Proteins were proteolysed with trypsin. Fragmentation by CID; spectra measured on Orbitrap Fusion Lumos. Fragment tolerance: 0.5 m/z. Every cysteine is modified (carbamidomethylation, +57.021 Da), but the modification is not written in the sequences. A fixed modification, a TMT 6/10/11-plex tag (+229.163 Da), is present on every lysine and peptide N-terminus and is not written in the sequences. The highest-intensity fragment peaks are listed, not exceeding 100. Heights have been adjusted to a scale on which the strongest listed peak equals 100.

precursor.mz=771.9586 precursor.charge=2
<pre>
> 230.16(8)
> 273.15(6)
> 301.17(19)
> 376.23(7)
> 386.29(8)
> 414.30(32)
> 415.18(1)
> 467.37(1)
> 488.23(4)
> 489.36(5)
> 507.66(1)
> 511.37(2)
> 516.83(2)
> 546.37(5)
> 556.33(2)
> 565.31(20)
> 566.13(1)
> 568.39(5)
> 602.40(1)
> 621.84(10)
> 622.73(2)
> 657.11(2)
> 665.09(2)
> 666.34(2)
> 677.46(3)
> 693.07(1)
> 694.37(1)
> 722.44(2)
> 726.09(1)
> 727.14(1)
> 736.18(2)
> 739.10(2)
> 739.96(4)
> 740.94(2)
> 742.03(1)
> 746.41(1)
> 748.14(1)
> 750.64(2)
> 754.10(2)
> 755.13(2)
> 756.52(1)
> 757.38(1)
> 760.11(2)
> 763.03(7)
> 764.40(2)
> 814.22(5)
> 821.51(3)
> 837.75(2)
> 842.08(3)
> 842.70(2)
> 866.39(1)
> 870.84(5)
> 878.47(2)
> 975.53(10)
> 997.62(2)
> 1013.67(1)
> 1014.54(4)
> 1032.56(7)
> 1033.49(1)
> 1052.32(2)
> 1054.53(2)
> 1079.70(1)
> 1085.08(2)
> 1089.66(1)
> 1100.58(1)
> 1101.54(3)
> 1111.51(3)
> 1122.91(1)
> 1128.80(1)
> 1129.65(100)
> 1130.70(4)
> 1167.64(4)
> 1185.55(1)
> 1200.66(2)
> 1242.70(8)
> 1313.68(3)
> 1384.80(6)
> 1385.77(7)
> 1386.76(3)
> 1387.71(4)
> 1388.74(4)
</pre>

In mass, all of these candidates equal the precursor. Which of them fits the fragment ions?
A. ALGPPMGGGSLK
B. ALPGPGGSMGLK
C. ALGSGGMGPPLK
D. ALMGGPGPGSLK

B - ALPGPGGSMGLK. Counting the matched b and y ions gives 15 for A, 25 for B, 11 for C and 12 for D.

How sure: near certain, 99%
Interpreted peaks: 376.23 is y1 | 489.36 is y2 | 546.37 is y3 | 677.46 is y4 | 764.40 is y5 | 821.51 is y6 | 878.47 is y7 | 975.53 is y8 | 488.23 is y8(2+) | 1032.56 is y9 | 1129.65 is y10 | 565.31 is y10(2+) | 1242.70 is y11 | 621.84 is y11(2+) | 301.17 is b1 | 414.30 is b2 | 568.39 is b4 | 1167.64 is b11 | 1014.54 is y9-H2O | 1111.51 is y10-H2O | 556.33 is y10-H2O(2+) | 273.15 is a1 | 386.29 is a2 | 763.03 is precursor-H2O(2+) | 415.18 is b2 13C | 1033.49 is y9 13C | 1130.70 is y10 13C